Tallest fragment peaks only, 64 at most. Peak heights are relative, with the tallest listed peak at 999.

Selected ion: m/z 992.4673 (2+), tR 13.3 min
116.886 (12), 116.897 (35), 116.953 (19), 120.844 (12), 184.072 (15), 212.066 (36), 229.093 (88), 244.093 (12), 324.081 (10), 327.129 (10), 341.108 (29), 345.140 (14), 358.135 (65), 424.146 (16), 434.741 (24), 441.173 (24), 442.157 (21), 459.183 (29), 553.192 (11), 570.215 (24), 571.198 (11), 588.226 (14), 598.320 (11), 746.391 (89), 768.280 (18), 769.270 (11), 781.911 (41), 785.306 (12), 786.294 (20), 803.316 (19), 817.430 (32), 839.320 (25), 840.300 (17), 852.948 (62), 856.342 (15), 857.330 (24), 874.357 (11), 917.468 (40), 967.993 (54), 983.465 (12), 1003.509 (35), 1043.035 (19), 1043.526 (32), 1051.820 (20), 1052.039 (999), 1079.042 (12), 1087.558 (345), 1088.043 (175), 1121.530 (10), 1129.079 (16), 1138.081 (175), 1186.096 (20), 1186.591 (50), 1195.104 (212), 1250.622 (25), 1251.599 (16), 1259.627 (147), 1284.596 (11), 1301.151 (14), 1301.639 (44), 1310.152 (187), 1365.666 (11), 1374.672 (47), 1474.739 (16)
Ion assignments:
y10 1121.53
y11 1284.60
b7-17 570.22
prec-18^2 983.47
Top hit: SGNADAALYGHTHQAVSER (uncertain)
Looks chimeric with: NNETENTAPATEAAAPAQAQQPATGGRGPR [z=3] - b2 229.09, b3 358.14, b4 459.18, b5 588.23, b7 803.32, b8 874.36

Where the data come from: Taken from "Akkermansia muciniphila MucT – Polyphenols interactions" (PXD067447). The specimen is from Akkermansia muciniphila ATCC BAA-835. Conditions of this sample: strain: MucT (ATCC BAA-835); material: cells; medium: basal medium; treatment: vehicle control; time: 21 h. Proteins were digested with trypsin. The instrument was Orbitrap Exploris 480, and the fragmentation method was HCD.